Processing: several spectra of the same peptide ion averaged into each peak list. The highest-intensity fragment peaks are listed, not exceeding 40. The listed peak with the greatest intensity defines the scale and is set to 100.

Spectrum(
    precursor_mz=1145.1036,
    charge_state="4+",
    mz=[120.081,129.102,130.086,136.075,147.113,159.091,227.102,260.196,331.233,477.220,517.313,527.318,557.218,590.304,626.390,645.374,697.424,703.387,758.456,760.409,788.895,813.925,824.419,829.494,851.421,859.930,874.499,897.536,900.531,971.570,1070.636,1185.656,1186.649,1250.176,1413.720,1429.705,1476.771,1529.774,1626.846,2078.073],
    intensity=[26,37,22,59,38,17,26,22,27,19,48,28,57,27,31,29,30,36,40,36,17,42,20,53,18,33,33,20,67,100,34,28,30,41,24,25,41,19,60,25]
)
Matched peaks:
- y1 +K, 147.113
- y2 +I, 260.196
- y3 +A, 331.233
- y4 +W, 517.313
- y5 +Q, 645.374
- y6 +L, 758.456
- y7 +A, 829.494
- y8 +A, 900.531
- y9 +A, 971.570
- y10 +V, 1070.636
- y11 +D, 1185.656
- y15, 1626.846
- y15^2, 813.925
- y25^2, 1250.176
- b5, 527.318
- b6 +V, 626.390
- b7 +A, 697.424
- b9 +SL, 897.536
- y1-18, 129.102
- y1-17, 130.086
- b17-18^2, 851.421
- int PE, 227.102
- int PGGHGA, 477.220
- int PESQD, 557.218
- immonium F, 120.081
- immonium Y, 136.075
- immonium W, 159.091
- y11 iso1, 1186.649
Likeliest peptide: KLADVVASLN(deam)ADSEYAAIFVPGGHGALIGLPESQDVAAALQWAIK
Estimated probability: 0.90
Modifications: deamidation on N10
Formula: C208H326N52O64
Calculated monoisotopic mass: 4576.3853 Da
Bonds covered: 17 of 44
Protein match: Protein/nucleic acid deglycase 1 (hchA, P31658)
Location: 132-176
Organism: Escherichia coli

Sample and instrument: Material from Escherichia coli was analysed. Frag. method: HCD.